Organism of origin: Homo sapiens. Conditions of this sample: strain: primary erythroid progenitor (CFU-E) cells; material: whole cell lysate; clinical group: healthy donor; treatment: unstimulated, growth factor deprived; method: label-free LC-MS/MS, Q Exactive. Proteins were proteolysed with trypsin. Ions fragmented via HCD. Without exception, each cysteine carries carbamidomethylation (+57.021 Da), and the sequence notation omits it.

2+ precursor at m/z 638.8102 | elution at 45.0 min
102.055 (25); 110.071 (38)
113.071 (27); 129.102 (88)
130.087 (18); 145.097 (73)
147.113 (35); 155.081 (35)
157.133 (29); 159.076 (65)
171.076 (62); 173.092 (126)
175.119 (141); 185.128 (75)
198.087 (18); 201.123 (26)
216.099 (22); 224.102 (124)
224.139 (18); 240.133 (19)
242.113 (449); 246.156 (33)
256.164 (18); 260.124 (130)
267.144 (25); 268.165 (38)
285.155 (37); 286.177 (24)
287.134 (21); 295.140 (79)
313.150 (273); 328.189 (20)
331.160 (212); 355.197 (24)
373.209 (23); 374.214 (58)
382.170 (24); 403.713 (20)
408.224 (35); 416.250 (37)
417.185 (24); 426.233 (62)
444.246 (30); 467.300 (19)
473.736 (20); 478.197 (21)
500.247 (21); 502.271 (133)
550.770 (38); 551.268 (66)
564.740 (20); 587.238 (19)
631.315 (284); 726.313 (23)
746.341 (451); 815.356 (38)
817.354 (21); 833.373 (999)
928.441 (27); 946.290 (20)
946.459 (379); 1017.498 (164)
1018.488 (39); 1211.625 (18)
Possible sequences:
- ASTALSN(+0.98)EQQAR [99%]
Modifications: deamidation on N7; Calculated mass: 1275.6055 Da; Precursor error: +0.3 ppm; Protein: Nucleoprotein TPR (TPR, P12270); Protein's organism: Homo sapiens; Precursor neutral mass: 1275.606 Da; Residues the ladder does not order: A1-S2
Fragment annotation:
833.373,y7
746.341,y6
242.113,b3-H2O
946.459,y8
631.315,y5
313.150,b4-H2O
331.160,b4
1017.498,y9
175.119,y1
502.271,y4
260.124,b3
173.092,TA internal
185.128,AL internal
145.097,TA-CO internal
159.076,b2
426.233,b5-H2O
374.214,y3
815.356,y7-H2O
550.770,y10-H2O 2+
268.165,TAL-H2O internal
416.250,a5
155.081,TA-H2O internal
246.156,y2
444.246,b5
157.133,AL-CO internal
928.441,y8-H2O
201.123,LS internal
102.055,imm E
417.185,y7 2+
286.177,TAL internal
373.209,STAL internal
500.247,y9-H2O 2+
473.736,y8 2+